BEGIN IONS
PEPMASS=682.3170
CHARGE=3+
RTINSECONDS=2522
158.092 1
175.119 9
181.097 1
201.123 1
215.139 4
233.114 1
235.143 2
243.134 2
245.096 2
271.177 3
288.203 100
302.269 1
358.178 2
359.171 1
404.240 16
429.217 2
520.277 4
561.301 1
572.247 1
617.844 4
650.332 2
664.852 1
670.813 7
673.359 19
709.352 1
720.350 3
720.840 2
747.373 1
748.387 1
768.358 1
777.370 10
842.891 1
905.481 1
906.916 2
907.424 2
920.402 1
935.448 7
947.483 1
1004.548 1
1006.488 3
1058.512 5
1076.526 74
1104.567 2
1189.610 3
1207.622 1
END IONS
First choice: SRN[Deamidated]GGKPAAGAADADVNMAGVD - moderate
Observed mass: 2043.929 Da
Peak assignments:
y2: 233.114
b3: 359.171
b12^2+: 520.277
b15^2+: 670.813
b16^2+: 720.350
b17-H2O^2+: 768.358
b17^2+: 777.370
b18^2+: 842.891
b20^2+: 906.916
b20^2+ M+1: 907.424

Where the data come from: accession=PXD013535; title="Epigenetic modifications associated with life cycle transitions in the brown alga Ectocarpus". The sample under study is from Ectocarpus siliculosus. Sample details: strain: Ec32; material: histones from isolated nuclei; extract: acid-extracted histones, SDS-PAGE gel band, protease digest. Protease for the digest: trypsin. Acquisition: HCD on Q Exactive HF-X.